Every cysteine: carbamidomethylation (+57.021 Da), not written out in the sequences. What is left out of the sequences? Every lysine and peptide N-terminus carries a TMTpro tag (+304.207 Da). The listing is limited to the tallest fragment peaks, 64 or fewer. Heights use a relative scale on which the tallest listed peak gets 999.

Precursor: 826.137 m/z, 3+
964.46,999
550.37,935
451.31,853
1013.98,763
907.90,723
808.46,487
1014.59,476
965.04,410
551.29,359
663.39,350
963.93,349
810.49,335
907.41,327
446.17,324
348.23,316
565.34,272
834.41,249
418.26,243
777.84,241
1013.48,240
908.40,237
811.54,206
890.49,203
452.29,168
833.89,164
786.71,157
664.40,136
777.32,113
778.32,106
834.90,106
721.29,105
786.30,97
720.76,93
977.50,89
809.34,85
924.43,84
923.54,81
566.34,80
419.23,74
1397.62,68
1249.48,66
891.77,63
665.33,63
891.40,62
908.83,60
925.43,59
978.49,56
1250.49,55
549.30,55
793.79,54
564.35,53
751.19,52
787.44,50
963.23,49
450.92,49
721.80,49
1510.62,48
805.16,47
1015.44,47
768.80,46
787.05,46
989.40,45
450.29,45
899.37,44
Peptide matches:
  IFPDLSSNDM(+15.99)LLFIVK | confident, 99%
Chemical formula: C103[13C]14H188N20[15N]4O31S; Matched intensity: 56%; Source protein: Coiled-coil and C2 domain-containing protein 1A (CC2D1A, Q6P1N0); Location: 648-663
What each peak is: b_1 (418.26) | b_1 M+1 (419.23) | y_1 (451.31) | y_1 M+1 (452.29) | y_2 (550.37) | y_2 M+1 (551.29) | b_2 (565.34) | b_2 M+1 (566.34) | y_3 (663.39) | y_3 M+1 (664.40) | b_10++ (721.29) | b_11++ (777.84) | y_11++ (793.79) | y_4 (810.49) | y_4 M+1 (811.54) | b_12++ (834.41) | b_5 (890.49) | b_5 M+1 (891.40) | b_13++ (907.41) | y_5 (923.54) | b_14++ (964.46) | b_6 (977.50) | b_6 M+1 (978.49) | b_15++ (1013.98)

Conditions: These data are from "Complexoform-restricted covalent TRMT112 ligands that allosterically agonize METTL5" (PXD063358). Source species: Homo sapiens. The sample: strain: Ramos; material: cells; extract: streptavidin enrichment of probe-labelled proteins (protein-directed ABPP); method: TMT multiplex, MS3, Orbitrap; multiplexed conditions: DMSO or competitors FWG-1A, FWG-1B, FWG-2A, FWG-2B (50 µM, 3 h) followed by alkyne probes FWG-3A, FWG-3B, FWG-4A, FWG-4B (10 µM, 1 h); fraction: 10. The protease used was trypsin. Fragmentation by CID. Expect fragment mass errors of up to 0.5 m/z.